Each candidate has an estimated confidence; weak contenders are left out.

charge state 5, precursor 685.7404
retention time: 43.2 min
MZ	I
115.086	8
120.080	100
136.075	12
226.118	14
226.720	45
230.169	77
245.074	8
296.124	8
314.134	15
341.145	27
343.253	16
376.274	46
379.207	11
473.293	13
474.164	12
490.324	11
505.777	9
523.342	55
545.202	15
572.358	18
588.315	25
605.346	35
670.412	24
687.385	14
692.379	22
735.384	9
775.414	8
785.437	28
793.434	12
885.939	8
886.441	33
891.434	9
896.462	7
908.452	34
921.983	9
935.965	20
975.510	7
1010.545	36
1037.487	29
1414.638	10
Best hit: [TMT6plex]-IFDSTDEFDDK[TMT6plex]VPTDC[Carbamidomethyl]APQDFFK[TMT6plex] (prob. 0.99)
Mods: a TMT 6/10/11-plex tag on the N-terminus, a TMT 6/10/11-plex tag on K11, carbamidomethylation on C16 and a TMT 6/10/11-plex tag on K23
Calculated mass: 3423.6789 Da
Error: -3.9 ppm
Bond coverage: 14 of 22
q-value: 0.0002
Labelled peaks: {"120.080": "imm(F)", "230.169": "intact tag", "523.342": "y(2)", "376.274": "y(1)", "1010.545": "y(6)", "605.346": "b(3)", "908.452": "b(6)", "886.441": "b(11)++", "1037.487": "b(7)", "785.437": "y(4)", "341.145": "internal PQD", "588.315": "internal DDK[TMT6plex]", "670.412": "y(3)", "692.379": "b(4)", "935.965": "b(12)++", "572.358": "internal DK[TMT6plex]V", "343.253": "b(1)", "545.202": "internal PTDC[Carbamidomethyl]A", "314.134": "internal PTD", "226.118": "internal PQ", "687.385": "internal DDK[TMT6plex]V", "473.293": "internal DK[TMT6plex]", "793.434": "b(5)", "474.164": "internal PTDC[Carbamidomethyl]", "490.324": "b(2)", "505.777": "y(6)++", "735.384": "internal FDDK[TMT6plex]", "245.074": "internal DE", "775.414": "b(5)-H2O", "296.124": "internal PTD-H2O", "896.462": "y(5)-NH3"}

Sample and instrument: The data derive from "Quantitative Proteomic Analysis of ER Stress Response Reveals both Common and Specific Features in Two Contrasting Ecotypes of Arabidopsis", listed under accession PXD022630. The sample analysed here came from Arabidopsis thaliana. Proteolysis was carried out with trypsin. Instrument = Q Exactive; fragmentation = HCD.